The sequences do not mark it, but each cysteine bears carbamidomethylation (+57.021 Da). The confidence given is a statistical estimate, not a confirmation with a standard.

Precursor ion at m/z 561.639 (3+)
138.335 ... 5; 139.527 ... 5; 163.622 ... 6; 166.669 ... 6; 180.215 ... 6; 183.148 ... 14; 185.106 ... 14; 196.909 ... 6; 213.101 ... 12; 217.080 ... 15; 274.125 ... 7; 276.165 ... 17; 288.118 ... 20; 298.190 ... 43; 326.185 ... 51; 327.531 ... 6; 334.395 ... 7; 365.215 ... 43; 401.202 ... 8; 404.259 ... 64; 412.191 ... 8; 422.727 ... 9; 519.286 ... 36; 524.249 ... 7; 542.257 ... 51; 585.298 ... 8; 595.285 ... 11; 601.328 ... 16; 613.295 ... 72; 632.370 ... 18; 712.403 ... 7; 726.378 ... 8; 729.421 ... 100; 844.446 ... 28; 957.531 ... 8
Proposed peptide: (+26.02)-LWTDAIIDPLDTRK, good, 90%
Share of listed intensity explained: 81%; Order taken from the database: L1-W2, T3-D4, T12-K14
Marked peaks: 404.259 -> y3, 519.286 -> y4, 632.370 -> y5, 729.421 -> y6, 365.215 -> y6(2+), 844.446 -> y7, 422.727 -> y7(2+), 957.531 -> y8, 326.185 -> b2, 542.257 -> b4, 613.295 -> b5, 726.378 -> b6, 524.249 -> b4-H2O, 595.285 -> b5-H2O, 298.190 -> a2, 585.298 -> a5, 217.080 -> int TD, 288.118 -> int TDA, 401.202 -> int TDAI

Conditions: organism=Flavobacterium johnsoniae UW101. Recorded for this sample: strain: UW101; material: soluble fraction; extract: SDS-PAGE gel bands, trypsin digest. Enzyme: trypsin. The measurements were made on Orbitrap Fusion Lumos.